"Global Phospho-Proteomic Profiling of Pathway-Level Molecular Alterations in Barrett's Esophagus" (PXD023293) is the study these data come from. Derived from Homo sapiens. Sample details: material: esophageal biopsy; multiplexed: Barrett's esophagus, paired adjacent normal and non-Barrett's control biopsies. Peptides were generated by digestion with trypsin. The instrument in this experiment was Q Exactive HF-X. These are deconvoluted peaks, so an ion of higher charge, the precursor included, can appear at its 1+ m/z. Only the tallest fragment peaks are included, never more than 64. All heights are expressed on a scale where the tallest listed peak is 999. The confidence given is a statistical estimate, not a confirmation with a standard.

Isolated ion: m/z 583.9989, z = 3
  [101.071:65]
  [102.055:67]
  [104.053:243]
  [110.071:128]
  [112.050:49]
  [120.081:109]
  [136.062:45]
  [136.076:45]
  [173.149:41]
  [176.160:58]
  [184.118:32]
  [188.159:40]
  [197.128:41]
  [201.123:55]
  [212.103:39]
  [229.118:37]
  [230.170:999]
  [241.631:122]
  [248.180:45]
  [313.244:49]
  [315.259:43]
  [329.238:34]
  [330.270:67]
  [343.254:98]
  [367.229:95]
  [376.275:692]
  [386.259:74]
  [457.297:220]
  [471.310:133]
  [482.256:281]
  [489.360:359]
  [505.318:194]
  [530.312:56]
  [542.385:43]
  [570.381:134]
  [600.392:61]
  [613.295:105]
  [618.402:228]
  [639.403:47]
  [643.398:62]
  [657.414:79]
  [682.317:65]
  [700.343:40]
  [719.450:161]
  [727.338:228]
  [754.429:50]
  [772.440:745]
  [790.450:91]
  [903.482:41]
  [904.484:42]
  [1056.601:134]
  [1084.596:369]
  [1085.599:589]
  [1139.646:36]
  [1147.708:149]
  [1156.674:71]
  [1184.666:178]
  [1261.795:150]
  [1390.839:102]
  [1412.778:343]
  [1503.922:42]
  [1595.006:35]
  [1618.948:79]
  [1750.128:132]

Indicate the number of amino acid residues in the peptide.
The peptide has 11 residues.

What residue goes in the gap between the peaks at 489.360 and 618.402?
Difference 129.042, in line with glutamate (E) (residue mass 129.043).

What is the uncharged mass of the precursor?
By the relation M = (m/z − 1.00728) × 3, M is 1748.975 Da.

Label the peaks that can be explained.
m/z 376.275: y1
m/z 489.360: y2
m/z 618.402: y3
m/z 719.450: y4
m/z 343.254: b1
m/z 457.297: b2
m/z 570.381: b3
m/z 657.414: b4
m/z 772.440: b5
m/z 903.482: b6
m/z 600.392: y3-H2O
m/z 639.403: b4-H2O
m/z 754.429: b5-H2O
m/z 315.259: a1
m/z 542.385: a3
m/z 101.071: immonium Q
m/z 102.055: immonium E
m/z 104.053: immonium M
m/z 230.170: cleaved tag
m/z 904.484: b6 13C

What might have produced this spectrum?
[+229.1629]-INLSDMQTEIK[+229.1629]
Estimated confidence: 99%

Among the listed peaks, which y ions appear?
y1, y2, y3 and y4.

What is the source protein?
Vesicle-trafficking protein SEC22a (SEC22A, Q96IW7), residues 136 to 146.

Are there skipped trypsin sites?
No missed sites.